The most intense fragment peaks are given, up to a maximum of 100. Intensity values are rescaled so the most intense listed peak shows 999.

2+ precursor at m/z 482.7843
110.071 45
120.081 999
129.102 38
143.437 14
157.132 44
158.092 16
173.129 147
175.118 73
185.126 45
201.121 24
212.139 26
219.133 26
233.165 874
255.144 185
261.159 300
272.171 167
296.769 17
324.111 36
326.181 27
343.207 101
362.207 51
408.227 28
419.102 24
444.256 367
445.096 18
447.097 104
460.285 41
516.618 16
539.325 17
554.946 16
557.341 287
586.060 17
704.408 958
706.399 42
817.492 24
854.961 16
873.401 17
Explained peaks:
175.118	y1
272.171	y2
343.207	y3
444.256	y4
557.341	y5
704.408	y6
817.492	y7
261.159	b2
408.227	b3
158.092	y1-NH3
255.144	y2-NH3
326.181	y3-NH3
539.325	y5-H2O
233.165	a2
362.207	int FLT
120.081	Imm-F
Candidate sequences:
* FIFLTAPR - 99%
Modifications: none | Calculated mass: 963.5542 Da | Matched intensity: 85% | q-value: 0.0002 | Observed mass: 963.554 Da

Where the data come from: Proteolysis: trypsin. Acquisition instrument: Orbitrap Fusion. The peak lists were processed by MaxQuant, which moves fragments of known charge to their 1+ m/z.